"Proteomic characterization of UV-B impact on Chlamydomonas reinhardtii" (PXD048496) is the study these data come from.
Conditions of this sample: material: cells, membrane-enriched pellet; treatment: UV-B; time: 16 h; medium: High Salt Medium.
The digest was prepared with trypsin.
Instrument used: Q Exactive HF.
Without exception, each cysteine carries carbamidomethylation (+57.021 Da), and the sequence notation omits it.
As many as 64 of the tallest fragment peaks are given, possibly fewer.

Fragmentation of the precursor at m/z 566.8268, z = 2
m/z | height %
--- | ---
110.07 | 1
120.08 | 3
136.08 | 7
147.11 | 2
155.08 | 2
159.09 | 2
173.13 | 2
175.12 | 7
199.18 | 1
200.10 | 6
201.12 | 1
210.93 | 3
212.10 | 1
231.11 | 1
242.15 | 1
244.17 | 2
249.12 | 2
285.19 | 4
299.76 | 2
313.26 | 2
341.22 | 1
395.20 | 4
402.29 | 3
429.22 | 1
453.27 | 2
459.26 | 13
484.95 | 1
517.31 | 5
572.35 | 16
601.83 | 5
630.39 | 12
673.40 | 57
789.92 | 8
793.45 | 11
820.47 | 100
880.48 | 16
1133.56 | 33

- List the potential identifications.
  AGAIFTIGAVGR 99%

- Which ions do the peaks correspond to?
  - immonium F, 120.08
- y1, 175.12
- b3, 200.10
- internal-FT-H2O, 231.11
- internal-GAI, 242.15
- internal-FT, 249.12
- internal-IGAV, 341.22
- y5, 459.26
- y6, 572.35
- y7, 673.40
- y8, 820.47